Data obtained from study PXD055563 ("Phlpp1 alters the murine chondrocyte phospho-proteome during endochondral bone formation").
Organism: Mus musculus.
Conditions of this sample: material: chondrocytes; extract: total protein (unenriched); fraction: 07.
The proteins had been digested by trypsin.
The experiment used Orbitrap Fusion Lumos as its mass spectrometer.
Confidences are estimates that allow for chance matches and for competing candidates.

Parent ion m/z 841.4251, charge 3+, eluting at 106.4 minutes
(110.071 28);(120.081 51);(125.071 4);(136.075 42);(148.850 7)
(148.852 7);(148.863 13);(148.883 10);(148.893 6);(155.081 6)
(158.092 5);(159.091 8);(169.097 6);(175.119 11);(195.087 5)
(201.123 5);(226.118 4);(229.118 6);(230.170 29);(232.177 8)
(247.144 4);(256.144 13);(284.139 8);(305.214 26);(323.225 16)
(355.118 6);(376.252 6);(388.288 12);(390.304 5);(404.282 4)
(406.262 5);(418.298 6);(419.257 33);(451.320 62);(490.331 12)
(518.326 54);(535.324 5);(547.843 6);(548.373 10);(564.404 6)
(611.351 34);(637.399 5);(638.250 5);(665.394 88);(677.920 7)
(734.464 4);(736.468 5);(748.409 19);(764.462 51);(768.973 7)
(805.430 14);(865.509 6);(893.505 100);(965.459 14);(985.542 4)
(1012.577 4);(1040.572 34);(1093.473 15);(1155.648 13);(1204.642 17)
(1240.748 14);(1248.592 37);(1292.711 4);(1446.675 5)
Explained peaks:
- 451.32: y1 +K[TMTpro]
- 611.35: y2 +C[Carbamidomethyl]
- 748.41: y3 +H
- 805.43: y4 +G
- 965.46: y5 +C[Carbamidomethyl]
- 1248.59: y7 +PW
- 419.26: b1 +[TMTpro]-N
- 518.33: b2 +V
- 665.39: b3 +F
- 764.46: b4 +V
- 893.51: b5 +E
- 1040.57: b6 +F
- 490.33: a2
- 637.40: a3
- 736.47: a4
- 865.51: a5
- 1012.58: a6
- 169.10: int AP
- 195.09: int GH
- 201.12: int VE-28
- 229.12: int VE
- 247.14: int VF
- 256.14: int PW-28
- 284.14: int PW
- 355.12: int C[Carbamidomethyl]GH
- 638.25: int PWC[Carbamidomethyl]GH
- 110.07: Imm-H
- 120.08: Imm-F
- 136.08: Imm-Y
- 159.09: Imm-W
- 305.21: tag ion
Peptide call: [TMTpro]-NVFVEFYAPWC[Carbamidomethyl]GHC[Carbamidomethyl]K[TMTpro] [99%]
Modified residues: a TMTpro tag on the N-terminus, carbamidomethylation on C11, carbamidomethylation on C14 and a TMTpro tag on K15
Monoisotopic mass: 2521.2532 Da
Precursor mass error: +0.1 ppm
Explained intensity: 74%
Bonds covered: 12 of 14
Source protein: Protein disulfide-isomerase (P4hb, P09103)
Protein positions: 389-403
Precursor neutral mass: 2521.253 Da
Order not shown by the fragments: Y7-A8, P9-W10